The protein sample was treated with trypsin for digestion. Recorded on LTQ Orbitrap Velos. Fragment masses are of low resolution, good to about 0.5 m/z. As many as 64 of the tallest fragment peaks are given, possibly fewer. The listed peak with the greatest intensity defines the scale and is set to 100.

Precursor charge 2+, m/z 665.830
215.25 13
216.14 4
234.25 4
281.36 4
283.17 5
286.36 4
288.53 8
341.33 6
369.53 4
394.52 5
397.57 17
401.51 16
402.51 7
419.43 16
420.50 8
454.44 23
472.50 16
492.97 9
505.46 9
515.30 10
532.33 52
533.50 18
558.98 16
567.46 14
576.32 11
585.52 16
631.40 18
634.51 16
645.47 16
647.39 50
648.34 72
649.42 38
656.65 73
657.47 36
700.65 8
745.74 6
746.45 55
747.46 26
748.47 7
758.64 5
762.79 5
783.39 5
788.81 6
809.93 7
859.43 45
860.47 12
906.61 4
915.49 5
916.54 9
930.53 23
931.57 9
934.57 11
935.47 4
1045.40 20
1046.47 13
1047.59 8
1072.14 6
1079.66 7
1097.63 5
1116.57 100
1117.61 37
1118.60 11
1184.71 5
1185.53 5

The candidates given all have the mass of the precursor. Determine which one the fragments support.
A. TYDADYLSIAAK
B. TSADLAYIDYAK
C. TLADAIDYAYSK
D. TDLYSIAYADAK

Best fit: C
Tally of matched b and y ions: 3 for A, 2 for B, 18 for C and 4 for D.

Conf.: almost certain, 99%
Labelled peaks: 234.25 -> y_2+ +SK; 631.40 -> y_5+ +YAY; 746.45 -> y_6+ +D; 859.43 -> y_7+ +I; 930.53 -> y_8+ +A; 1045.40 -> y_9+ +D; 1116.57 -> y_10+ +A; 558.98 -> y_10++; 215.25 -> b_2+ +TL; 286.36 -> b_3+ +A; 401.51 -> b_4+ +D; 472.50 -> b_5+ +A; 585.52 -> b_6+ +I; 700.65 -> b_7+ +D; 934.57 -> b_9+ +YA; 1097.63 -> b_10+ +Y; 1184.71 -> b_11+ +S; 454.44 -> b_5-H2O+; 567.46 -> b_6-H2O+; 916.54 -> b_9-H2O+; 1079.66 -> b_10-H2O+; 906.61 -> a_9+; 656.65 -> prec-H2O++; 747.46 -> y_6+ iso1; 860.47 -> y_7+ iso1; 931.57 -> y_8+ iso1; 935.47 -> b_9+ iso1; 1046.47 -> y_9+ iso1; 1117.61 -> y_10+ iso1; 1185.53 -> b_11+ iso1